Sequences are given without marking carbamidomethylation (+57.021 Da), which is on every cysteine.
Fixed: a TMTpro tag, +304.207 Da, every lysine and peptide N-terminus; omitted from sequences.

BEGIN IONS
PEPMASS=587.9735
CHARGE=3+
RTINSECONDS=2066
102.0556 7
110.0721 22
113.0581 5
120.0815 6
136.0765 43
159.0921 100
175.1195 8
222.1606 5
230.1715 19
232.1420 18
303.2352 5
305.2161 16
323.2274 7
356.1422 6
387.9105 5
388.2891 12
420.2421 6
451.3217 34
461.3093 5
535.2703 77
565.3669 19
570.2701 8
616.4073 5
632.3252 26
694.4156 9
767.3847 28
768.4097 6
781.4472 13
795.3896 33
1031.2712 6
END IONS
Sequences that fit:
  DDPYWSENK	0.99
Elemental formula: C67[13C]14H118N14[15N]4O25; Calculated monoisotopic mass: 1760.8867 Da; Explained intensity: 68%; Bonds covered: 8 of 8; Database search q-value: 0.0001; Protein: SAFB-like transcription modulator (Sltm, Q8CH25); Organism: Mus musculus; Measured neutral mass: 1760.899 Da; Order taken from the database: none
Peaks accounted for: 102.06 (immonium E), 136.08 (immonium Y), 159.09 (immonium W), 305.22 (whole tag), 420.24 (b1+), 451.32 (y1+), 535.27 (b2+), 565.37 (y2+), 632.33 (b3+), 694.42 (y3+), 781.45 (y4+), 795.39 (b4+)

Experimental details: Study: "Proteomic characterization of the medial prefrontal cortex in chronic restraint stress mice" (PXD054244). The analysed material came from Mus musculus. Sample conditions: material: medial prefrontal cortex. The protein sample was treated with trypsin for digestion. Mass spectrometer: Orbitrap Fusion Lumos.